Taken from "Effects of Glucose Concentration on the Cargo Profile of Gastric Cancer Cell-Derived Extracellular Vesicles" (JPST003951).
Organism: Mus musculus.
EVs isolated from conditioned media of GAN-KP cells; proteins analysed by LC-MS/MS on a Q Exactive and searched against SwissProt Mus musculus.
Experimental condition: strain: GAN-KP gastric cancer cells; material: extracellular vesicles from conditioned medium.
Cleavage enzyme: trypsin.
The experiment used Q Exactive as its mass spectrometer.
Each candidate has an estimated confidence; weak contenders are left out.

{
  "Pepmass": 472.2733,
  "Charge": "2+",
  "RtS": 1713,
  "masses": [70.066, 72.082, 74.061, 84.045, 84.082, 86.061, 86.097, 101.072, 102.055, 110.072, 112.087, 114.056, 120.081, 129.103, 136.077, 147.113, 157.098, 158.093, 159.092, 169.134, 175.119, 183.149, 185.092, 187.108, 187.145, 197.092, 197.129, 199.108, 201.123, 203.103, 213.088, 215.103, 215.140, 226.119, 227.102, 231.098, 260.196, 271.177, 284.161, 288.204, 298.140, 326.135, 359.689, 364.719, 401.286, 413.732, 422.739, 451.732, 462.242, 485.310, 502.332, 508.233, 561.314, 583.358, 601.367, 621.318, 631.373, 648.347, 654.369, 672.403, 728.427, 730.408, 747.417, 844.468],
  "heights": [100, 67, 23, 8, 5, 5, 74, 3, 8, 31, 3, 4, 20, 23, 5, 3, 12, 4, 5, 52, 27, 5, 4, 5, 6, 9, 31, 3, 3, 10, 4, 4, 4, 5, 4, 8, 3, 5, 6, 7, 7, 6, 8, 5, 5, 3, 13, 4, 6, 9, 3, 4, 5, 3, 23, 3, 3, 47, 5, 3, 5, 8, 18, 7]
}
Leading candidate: VPVSVTWR
Est. probability: 0.99
Modified residues: none
Chemical formula: C44H70N12O11
Cleavages seen: 6 of 7
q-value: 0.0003
Protein: Immunoglobulin superfamily member 3 (Igsf3, Q6ZQA6)
Annotated peaks: 175.119 y1 | 462.242 y3 | 561.314 y4 | 648.347 y5 | 747.417 y6 | 844.468 y7 | 422.739 y7²⁺ | 197.129 b2 | 158.093 y1-NH3 | 413.732 y7-H2O²⁺ | 169.134 a2 | 187.108 int(VS) | 201.123 int(VT) | 284.161 int(PVS) | 70.066 imm. P | 72.082 imm. V | 74.061 imm. T | 112.087 imm. R-NH3 | 159.092 imm. W